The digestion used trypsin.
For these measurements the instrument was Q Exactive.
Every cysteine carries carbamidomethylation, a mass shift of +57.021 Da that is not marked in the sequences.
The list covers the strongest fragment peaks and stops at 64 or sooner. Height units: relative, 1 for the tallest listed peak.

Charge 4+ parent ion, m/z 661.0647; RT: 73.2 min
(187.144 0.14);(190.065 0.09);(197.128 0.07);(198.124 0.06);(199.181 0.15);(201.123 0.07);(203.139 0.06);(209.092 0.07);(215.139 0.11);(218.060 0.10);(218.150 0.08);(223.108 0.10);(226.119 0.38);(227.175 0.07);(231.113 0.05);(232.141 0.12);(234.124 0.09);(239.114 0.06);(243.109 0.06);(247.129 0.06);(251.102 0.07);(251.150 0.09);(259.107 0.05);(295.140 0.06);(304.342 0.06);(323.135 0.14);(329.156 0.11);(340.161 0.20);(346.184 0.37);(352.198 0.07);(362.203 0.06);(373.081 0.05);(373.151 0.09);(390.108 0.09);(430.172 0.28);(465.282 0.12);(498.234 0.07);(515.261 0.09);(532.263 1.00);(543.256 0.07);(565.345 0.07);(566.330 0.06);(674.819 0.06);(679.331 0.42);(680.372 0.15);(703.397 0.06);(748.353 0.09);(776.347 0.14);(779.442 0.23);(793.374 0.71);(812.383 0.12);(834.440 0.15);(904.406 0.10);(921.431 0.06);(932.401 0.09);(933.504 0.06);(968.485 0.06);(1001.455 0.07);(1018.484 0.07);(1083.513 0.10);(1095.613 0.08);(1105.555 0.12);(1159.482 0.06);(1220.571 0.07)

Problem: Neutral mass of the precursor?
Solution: 2640.230 Da. Working: subtract the proton mass 1.00728 from the m/z, then multiply by 4.

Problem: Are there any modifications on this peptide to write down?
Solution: No, there is none to report.

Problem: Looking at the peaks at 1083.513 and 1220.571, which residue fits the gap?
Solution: The two peaks differ by 137.058; this matches histidine (H), residue mass 137.059.

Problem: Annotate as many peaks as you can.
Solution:
ion	m/z
y2 +GR	232.141
y3 +N	346.184
y4 +W	532.263
y5 +F	679.331
y6 +N	793.374
y7 +Q	921.431
y8 +P	1018.484
b2 +IT	215.139
b4 +IH	465.282
b5 +T	566.330
b8 +CIE	968.485
b9 +D	1083.513
b10 +H	1220.571
b11 2+ +Q	674.819
b12 2+ +F	748.353
b13 2+ +Q	812.383
y3-NH3	329.156
y6-NH3	776.347
y7-NH3	904.406
y8-NH3	1001.455
b2-H2O	197.128
a2	187.144
internal QP-CO	198.124
internal QP	226.119
internal HT	239.114
internal QN	243.109
internal IH	251.150
internal PQN	340.161
internal TIH	352.198

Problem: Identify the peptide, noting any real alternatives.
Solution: ITIHTCIEDHQFQPQNFWNGR 99%

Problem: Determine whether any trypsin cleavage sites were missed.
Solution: Zero.

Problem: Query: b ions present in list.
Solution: b2, b4, b5, b8, b9, b10, b11, b12 and b13.